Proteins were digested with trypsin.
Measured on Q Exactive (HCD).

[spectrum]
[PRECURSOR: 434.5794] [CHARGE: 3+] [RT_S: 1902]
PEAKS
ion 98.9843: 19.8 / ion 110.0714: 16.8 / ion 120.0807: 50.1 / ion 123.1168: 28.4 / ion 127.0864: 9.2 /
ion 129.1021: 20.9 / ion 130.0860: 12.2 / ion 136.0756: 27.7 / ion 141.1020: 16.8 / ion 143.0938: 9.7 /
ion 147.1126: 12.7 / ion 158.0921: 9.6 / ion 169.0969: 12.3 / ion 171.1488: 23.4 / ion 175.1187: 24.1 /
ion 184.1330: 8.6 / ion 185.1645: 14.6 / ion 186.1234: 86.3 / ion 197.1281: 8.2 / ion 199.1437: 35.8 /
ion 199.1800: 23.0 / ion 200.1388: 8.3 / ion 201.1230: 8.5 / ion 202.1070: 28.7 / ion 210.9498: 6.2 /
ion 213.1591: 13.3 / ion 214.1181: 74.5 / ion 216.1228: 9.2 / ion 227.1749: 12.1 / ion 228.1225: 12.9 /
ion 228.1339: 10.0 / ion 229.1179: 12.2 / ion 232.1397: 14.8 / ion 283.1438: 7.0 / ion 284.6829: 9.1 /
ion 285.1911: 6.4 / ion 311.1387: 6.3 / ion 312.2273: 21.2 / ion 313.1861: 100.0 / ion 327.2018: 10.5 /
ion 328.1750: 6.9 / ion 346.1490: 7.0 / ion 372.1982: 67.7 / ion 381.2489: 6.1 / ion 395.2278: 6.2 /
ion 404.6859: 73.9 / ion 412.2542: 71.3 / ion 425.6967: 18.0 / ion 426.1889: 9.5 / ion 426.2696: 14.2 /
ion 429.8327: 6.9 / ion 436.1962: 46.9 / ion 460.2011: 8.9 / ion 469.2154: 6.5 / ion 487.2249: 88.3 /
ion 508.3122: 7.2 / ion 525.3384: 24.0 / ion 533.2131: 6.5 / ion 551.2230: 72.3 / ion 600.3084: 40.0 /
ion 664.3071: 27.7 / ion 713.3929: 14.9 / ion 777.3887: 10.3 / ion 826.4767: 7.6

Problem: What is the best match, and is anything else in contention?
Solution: NVVVILLDGM(ox)GR
Assignment confidence: secure

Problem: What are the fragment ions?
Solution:
158.09 → y1-NH3
175.12 → y1
186.12 → a2
214.12 → b2
232.14 → y2
285.19 → a3
312.23 → VVI internal
313.19 → b3
372.20 → y4-CH4SO
395.23 → b4-NH3
412.25 → b4
436.20 → y4
487.22 → y5-CH4SO
508.31 → b5-NH3
525.34 → b5
533.21 → y5-H2O
551.22 → y5
600.31 → y6-CH4SO
664.31 → y6
713.39 → y7-CH4SO
777.39 → y7
826.48 → y8-CH4SO